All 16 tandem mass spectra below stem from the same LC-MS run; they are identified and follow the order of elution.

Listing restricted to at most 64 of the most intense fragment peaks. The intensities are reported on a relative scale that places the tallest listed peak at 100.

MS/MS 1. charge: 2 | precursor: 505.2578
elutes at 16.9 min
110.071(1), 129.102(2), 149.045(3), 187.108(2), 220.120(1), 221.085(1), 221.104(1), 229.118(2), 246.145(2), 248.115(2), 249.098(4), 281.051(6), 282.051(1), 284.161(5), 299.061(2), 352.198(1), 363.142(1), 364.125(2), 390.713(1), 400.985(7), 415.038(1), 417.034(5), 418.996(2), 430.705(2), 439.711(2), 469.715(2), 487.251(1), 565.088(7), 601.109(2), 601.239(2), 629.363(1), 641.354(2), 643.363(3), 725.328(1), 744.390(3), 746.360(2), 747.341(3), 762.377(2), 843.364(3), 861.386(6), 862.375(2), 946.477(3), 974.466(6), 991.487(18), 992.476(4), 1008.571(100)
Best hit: QHDGPTKNL
Reliability: 90%
Also possible: n/a
Mods: none
Share of listed intensity explained: 14%
Ion assignments:
- 246.145: y2
- 629.363: y6
- 744.390: y7
- 439.711: b8^2
- 229.118: y2-17
- 248.115: b2-18
- 249.098: b2-17
- 363.142: b3-18
- 364.125: b3-17
- 746.360: b7-18
- 747.341: b7-17
- 861.386: b8-17
- 430.705: b8-18^2
- 110.071: H immonium

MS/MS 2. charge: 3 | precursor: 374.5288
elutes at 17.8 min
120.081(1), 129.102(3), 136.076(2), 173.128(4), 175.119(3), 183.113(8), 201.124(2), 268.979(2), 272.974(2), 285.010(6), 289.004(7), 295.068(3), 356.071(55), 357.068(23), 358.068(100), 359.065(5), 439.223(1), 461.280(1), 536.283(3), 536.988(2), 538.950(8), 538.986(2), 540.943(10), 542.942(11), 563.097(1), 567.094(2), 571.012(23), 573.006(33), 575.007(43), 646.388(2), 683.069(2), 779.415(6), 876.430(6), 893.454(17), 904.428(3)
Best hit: EVNSRPTYR
Reliability: 90%
Also possible: n/a
Mods: none
Share of listed intensity explained: 10%
Ion assignments:
- 175.119: y1
- 536.283: y4
- 779.415: y6
- 893.454: y7
- 876.430: y7-17
- 201.124: a2
- 136.076: Y immonium

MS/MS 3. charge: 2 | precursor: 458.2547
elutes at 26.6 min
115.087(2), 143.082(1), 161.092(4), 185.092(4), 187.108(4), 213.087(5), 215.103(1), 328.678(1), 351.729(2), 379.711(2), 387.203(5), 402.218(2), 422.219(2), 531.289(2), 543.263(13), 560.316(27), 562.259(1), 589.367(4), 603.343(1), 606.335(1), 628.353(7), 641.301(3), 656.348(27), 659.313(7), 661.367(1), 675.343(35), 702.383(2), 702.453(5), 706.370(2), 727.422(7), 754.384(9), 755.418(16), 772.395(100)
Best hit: RANSNLVAA
Reliability: 90%
Also possible: n/a
Mods: none
Share of listed intensity explained: 25%
Ion assignments:
- 161.092: y2
- 543.263: b5
- 656.348: b6
- 328.678: b6^2
- 755.418: b7
- 143.082: y2-18
- 628.353: a6
- 727.422: a7

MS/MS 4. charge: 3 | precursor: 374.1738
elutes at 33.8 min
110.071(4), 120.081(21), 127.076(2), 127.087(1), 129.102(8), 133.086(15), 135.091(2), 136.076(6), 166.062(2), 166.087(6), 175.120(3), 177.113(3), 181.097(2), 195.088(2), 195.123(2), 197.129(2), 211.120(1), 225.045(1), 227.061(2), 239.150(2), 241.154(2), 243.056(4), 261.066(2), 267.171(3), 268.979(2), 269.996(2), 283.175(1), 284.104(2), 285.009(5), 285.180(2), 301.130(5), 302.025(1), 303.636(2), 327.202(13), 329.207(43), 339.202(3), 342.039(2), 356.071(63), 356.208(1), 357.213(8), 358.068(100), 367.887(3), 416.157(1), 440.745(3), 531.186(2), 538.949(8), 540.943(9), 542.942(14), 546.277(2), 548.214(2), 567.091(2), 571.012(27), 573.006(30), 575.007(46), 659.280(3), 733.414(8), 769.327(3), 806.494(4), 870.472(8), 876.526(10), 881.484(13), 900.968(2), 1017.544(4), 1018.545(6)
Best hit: YHDDKQPAF
Reliability: 90%
Also possible: n/a
Mods: none
Share of listed intensity explained: 9%
Ion assignments:
- 166.087: y1
- 301.130: b2
- 416.157: b3
- 531.186: b4
- 659.280: b5
- 769.327: b6-18
- 110.071: H immonium
- 120.081: F immonium
- 136.076: Y immonium

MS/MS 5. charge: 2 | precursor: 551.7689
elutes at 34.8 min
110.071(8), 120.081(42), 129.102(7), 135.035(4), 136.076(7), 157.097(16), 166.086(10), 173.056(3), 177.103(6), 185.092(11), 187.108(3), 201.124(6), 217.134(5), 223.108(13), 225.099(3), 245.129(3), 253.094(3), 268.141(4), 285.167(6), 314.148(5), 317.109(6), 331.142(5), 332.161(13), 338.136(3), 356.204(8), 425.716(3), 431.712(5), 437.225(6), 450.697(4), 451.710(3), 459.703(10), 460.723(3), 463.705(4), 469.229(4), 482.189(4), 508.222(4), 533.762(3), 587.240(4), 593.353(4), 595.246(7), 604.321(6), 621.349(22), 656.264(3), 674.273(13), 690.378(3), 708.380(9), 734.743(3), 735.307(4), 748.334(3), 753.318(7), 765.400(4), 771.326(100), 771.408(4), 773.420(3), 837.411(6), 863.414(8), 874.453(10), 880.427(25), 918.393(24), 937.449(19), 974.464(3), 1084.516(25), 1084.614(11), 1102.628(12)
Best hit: QRAPPASGDGF
Reliability: 99%
Also possible: n/a
Mods: none
Share of listed intensity explained: 33%
Ion assignments:
- 166.086: y1
- 223.108: y2
- 338.136: y3
- 482.189: y5
- 974.464: y10
- 285.167: b2
- 356.204: b3
- 621.349: b6
- 708.380: b7
- 765.400: b8
- 880.427: b9
- 937.449: b10
- 469.229: b10^2
- 268.141: b2-17
- 604.321: b6-17
- 431.712: b9-18^2
- 593.353: a6
- 317.109: internal SGDG
- 120.081: F immonium

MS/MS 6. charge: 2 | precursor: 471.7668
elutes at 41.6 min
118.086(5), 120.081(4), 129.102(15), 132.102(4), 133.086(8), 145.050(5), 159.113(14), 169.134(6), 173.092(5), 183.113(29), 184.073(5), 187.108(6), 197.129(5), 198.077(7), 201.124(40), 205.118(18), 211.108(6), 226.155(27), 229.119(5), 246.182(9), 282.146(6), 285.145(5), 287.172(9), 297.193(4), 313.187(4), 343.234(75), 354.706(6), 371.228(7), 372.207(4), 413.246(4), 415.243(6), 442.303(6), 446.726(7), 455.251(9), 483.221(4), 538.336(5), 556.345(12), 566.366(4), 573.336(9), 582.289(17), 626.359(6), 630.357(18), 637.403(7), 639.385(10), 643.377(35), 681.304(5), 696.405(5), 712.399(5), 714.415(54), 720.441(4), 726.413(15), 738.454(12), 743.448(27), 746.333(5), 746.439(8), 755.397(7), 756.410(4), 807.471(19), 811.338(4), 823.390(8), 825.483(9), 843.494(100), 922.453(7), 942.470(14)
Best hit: EVASNVPKV
Reliability: 99%
Also possible: n/a
Mods: none
Share of listed intensity explained: 35%
Ion assignments:
- 118.086: y1
- 246.182: y2
- 343.234: y3
- 442.303: y4
- 556.345: y5
- 643.377: y6
- 714.415: y7
- 229.119: b2
- 313.187: y6-18^2
- 696.405: y7-18
- 211.108: b2-18
- 282.146: b3-18
- 483.221: b5-18
- 582.289: b6-18
- 201.124: a2

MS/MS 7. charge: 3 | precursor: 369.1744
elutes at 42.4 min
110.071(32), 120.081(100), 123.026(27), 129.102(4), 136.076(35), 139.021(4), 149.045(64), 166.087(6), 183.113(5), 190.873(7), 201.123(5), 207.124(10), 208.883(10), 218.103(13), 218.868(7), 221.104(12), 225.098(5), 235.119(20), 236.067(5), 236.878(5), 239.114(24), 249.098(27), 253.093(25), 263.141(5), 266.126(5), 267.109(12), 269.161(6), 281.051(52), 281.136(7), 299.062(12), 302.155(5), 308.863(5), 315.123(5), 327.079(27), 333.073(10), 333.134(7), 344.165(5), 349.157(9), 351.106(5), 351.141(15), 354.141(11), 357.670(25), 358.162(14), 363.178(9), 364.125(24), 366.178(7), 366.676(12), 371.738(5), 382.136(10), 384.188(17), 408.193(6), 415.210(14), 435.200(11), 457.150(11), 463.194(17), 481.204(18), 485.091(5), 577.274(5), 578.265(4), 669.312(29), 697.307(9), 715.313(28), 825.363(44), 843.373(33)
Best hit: EHDVPHQPF
Reliability: 99%
Also possible: n/a
Mods: none
Share of listed intensity explained: 49%
Ion assignments:
- 166.087: y1
- 263.141: y2
- 267.109: b2
- 382.136: b3
- 481.204: b4
- 715.313: b6
- 358.162: b6^2
- 843.373: b7
- 249.098: b2-18
- 364.125: b3-18
- 463.194: b4-18
- 697.307: b6-18
- 349.157: b6-18^2
- 825.363: b7-18
- 239.114: a2
- 354.141: a3
- 207.124: internal PH-28
- 225.098: internal HD-28
- 235.119: internal PH
- 253.093: internal HD
- 266.126: internal HQ
- 363.178: internal PHQ
- 110.071: H immonium
- 120.081: F immonium

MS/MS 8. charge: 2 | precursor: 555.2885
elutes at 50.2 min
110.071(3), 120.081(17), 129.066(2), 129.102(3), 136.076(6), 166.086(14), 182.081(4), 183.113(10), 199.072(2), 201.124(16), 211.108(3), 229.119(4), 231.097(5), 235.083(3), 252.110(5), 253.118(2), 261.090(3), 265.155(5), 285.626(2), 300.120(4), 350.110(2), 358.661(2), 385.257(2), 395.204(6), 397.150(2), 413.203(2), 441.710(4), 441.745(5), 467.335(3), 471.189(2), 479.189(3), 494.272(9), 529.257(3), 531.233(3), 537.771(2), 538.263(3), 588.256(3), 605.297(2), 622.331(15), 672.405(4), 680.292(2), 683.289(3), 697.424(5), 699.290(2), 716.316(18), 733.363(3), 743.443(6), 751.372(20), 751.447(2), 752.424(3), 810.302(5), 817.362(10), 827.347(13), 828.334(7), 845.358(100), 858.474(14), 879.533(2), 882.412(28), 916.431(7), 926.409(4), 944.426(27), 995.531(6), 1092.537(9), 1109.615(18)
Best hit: NHDASSIPRL
Reliability: 90%
Also possible: n/a
Mods: none
Share of listed intensity explained: 9%
Ion assignments:
- 385.257: y3
- 672.405: y6
- 743.443: y7
- 858.474: y8
- 995.531: y9
- 252.110: b2
- 235.083: b2-17
- 350.110: b3-17
- 110.071: H immonium

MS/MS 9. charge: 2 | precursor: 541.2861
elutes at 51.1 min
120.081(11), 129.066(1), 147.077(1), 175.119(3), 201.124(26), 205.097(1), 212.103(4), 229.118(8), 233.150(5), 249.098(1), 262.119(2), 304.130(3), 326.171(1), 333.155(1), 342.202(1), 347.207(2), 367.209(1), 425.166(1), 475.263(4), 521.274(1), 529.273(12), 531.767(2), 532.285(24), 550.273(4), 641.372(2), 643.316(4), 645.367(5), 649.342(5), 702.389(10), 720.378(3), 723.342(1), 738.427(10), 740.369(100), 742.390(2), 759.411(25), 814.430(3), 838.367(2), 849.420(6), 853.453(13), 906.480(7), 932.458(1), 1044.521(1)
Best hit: AHQNVVAETL
Reliability: 90%
Also possible: n/a
Mods: none
Share of listed intensity explained: 15%
Ion assignments:
- 233.150: y2
- 550.273: b5
- 649.342: b6
- 720.378: b7
- 849.420: b8
- 932.458: b9-18
- 532.285: prec-18^2
Probable co-eluting peptide: DIIPNPQER, 2+, precursor 541.29. Ions: y1 175.119, b2 229.118, b3 342.202, y4 529.273, y5 643.316, y6 740.369, y7 853.453

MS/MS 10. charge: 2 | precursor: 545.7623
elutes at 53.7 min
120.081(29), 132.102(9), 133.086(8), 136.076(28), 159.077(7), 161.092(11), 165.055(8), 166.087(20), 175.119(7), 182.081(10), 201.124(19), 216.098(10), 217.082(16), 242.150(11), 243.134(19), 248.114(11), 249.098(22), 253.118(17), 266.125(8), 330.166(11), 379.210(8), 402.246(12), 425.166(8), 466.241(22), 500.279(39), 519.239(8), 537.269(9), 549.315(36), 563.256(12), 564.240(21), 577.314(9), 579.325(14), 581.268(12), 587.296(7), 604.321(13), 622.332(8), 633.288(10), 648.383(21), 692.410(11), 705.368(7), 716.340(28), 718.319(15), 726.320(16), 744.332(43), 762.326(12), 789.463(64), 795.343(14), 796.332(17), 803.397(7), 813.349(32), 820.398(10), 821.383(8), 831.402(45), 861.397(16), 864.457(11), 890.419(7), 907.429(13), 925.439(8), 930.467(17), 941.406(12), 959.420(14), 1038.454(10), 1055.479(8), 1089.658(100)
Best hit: QHVASVTDSF
Reliability: 99%
Also possible: n/a
Mods: none
Share of listed intensity explained: 16%
Ion assignments:
- 166.087: y1
- 253.118: y2
- 266.125: b2
- 622.332: b6
- 925.439: b9
- 248.114: b2-18
- 249.098: b2-17
- 604.321: b6-18
- 705.368: b7-18
- 820.398: b8-18
- 821.383: b8-17
- 907.429: b9-18
- 120.081: F immonium
Probable co-eluting peptide: QHLSDYSQL, 2+, precursor 545.76. Ions: y1 132.102, b3 379.210, b4 466.241, b5 581.268, b6 744.332, b8 959.420

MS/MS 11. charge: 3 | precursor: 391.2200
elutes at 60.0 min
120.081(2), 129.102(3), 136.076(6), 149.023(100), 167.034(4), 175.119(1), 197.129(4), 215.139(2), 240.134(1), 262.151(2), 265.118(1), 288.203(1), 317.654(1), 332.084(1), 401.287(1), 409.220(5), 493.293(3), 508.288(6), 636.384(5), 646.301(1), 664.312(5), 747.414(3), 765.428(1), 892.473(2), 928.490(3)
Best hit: DAIRDAEILR
Reliability: 90%
Also possible: n/a
Mods: none
Share of listed intensity explained: 4%
Ion assignments:
- 175.119: y1
- 288.203: y2
- 401.287: y3
- 493.293: y8^2
Probable co-eluting peptide: ELYEKVFSR, 3+, precursor 390.88. Ions: y2 262.151, y3 409.220, y4 508.288, y5 636.384, y6 765.428, y7 928.490

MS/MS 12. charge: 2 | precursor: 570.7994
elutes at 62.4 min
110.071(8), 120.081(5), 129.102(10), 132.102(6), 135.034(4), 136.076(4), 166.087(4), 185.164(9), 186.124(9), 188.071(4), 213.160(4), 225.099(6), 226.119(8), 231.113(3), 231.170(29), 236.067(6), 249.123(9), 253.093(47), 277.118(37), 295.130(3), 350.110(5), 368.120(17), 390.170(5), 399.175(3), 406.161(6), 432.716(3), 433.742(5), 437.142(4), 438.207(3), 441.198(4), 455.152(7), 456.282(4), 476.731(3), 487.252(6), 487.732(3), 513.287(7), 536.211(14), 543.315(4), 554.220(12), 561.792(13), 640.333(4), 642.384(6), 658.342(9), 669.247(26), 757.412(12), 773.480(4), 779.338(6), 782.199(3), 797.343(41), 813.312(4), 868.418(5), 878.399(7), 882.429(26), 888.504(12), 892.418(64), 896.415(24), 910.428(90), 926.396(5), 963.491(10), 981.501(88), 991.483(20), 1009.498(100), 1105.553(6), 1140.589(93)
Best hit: DHDSVDKIVI
Reliability: 99%
Also possible: n/a
Mods: none
Share of listed intensity explained: 75%
Ion assignments:
- 132.102: y1
- 231.170: y2
- 773.480: y7
- 888.504: y8
- 513.287: y9^2
- 253.093: b2
- 368.120: b3
- 455.152: b4
- 554.220: b5
- 669.247: b6
- 797.343: b7
- 399.175: b7^2
- 910.428: b8
- 1009.498: b9
- 213.160: y2-18
- 350.110: b3-18
- 437.142: b4-18
- 536.211: b5-18
- 779.338: b7-18
- 390.170: b7-18^2
- 892.418: b8-18
- 991.483: b9-18
- 225.099: a2
- 882.429: a8
- 981.501: a9
- 561.792: prec-18^2
- 1140.589: prec
- 456.282: internal VDKI
- 110.071: H immonium

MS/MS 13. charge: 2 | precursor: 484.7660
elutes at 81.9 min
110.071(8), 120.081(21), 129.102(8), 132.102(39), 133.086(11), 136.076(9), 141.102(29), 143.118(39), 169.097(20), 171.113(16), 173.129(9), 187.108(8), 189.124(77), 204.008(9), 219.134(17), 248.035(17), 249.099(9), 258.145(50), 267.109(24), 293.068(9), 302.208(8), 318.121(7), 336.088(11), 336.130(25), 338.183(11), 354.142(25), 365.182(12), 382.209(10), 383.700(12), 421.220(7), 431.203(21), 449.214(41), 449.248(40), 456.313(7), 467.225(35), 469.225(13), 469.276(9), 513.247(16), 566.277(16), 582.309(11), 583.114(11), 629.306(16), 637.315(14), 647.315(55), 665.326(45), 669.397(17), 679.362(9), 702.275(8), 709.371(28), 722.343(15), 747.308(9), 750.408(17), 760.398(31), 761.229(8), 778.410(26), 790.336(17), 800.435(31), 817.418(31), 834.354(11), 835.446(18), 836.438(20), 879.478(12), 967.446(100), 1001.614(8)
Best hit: APMTVHISI
Reliability: 99%
Also possible: n/a
Mods: none
Share of listed intensity explained: 18%
Ion assignments:
- 132.102: y1
- 219.134: y2
- 469.276: y4
- 669.397: y6
- 800.435: y7
- 449.248: y8^2
- 169.097: b2
- 637.315: b6
- 879.478: y8-18
- 141.102: a2
- 110.071: H immonium
Probable co-eluting peptide: EHSLPTLGL, 2+, precursor 483.77. Ions: y2 189.124, b2 267.109, y3 302.208, b3 354.142, b4 467.225, b6 665.326, b7 778.410

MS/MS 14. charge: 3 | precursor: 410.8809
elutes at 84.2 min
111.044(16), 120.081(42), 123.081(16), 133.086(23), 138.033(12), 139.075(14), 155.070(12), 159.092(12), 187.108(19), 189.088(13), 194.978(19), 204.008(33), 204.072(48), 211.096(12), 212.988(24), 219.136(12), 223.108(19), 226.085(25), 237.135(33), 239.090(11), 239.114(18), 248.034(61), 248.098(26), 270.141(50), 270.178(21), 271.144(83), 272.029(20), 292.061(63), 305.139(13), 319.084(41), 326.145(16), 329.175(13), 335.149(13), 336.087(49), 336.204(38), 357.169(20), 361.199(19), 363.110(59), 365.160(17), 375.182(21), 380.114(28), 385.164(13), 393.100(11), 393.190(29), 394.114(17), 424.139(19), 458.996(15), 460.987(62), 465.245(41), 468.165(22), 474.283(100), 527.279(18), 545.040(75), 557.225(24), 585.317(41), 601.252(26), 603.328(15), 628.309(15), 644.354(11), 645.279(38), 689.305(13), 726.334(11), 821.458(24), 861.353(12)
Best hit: VHVEYEWRL
Reliability: 99%
Also possible: n/a
Mods: none
Share of listed intensity explained: 18%
Ion assignments:
- 474.283: y3
- 603.328: y4
- 237.135: b2
- 336.204: b3
- 465.245: b4
- 628.309: b5
- 585.317: y4-18
- 375.182: y5-17^2
- 159.092: W immonium

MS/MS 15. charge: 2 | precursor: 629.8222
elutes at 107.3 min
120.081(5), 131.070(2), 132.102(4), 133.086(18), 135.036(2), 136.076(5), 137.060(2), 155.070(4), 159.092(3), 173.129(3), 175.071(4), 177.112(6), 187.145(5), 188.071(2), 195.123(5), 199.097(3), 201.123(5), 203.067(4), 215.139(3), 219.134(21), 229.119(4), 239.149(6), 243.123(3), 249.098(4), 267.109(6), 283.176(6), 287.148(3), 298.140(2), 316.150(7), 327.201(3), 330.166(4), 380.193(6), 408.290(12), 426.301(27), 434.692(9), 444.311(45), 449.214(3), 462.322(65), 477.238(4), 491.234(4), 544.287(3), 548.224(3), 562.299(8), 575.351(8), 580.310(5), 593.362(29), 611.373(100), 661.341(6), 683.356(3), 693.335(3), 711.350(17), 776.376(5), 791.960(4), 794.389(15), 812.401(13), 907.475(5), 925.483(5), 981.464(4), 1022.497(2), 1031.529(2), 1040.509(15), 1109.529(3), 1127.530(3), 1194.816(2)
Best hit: EHISLMTLDSL
Reliability: 99%
Also possible: n/a
Mods: none
Share of listed intensity explained: 26%
Ion assignments:
- 132.102: y1
- 219.134: y2
- 267.109: b2
- 380.193: b3
- 580.310: b5
- 711.350: b6
- 812.401: b7
- 925.483: b8
- 1040.509: b9
- 201.123: y2-18
- 316.150: y3-18
- 249.098: b2-18
- 449.214: b4-18
- 562.299: b5-18
- 693.335: b6-18
- 794.389: b7-18
- 907.475: b8-18
- 1022.497: b9-18
- 1109.529: b10-18
- 683.356: a6
- 330.166: internal TLD

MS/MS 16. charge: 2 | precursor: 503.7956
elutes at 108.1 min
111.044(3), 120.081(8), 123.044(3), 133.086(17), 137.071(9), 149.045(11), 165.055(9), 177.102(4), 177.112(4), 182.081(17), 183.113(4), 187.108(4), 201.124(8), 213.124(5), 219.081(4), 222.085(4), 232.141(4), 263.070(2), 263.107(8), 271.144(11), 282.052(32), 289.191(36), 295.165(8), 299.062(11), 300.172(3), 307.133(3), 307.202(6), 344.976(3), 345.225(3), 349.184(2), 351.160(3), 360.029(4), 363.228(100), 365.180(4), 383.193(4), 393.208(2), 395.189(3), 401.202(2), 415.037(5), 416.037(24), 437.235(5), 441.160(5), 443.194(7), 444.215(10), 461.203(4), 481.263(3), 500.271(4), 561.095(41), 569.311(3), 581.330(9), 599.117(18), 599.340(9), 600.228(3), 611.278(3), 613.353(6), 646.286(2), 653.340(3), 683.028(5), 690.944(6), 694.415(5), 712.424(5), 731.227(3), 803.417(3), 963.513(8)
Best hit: EVTAVVLLY
Reliability: 90%
Also possible: n/a
Mods: none
Share of listed intensity explained: 13%
Ion assignments:
- 182.081: y1
- 295.165: y2
- 401.202: b4
- 500.271: b5
- 599.340: b6
- 712.424: b7
- 383.193: b4-18
- 581.330: b6-18
- 694.415: b7-18
- 201.124: a2

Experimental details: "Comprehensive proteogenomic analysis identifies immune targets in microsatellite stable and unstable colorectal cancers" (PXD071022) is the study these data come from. The sample comes from Homo sapiens. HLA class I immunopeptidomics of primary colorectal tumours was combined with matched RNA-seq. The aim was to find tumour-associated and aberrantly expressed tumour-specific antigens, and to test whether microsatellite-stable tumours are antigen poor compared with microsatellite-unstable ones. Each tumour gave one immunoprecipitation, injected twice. Recorded for this sample: material: primary tumor tissue (colon); clinical group: colorectal adenocarcinoma; extract: HLA class I peptides (W6/32 immunoprecipitation). Digestion protocol: none (no protease). The peptides were measured on Orbitrap Ascend.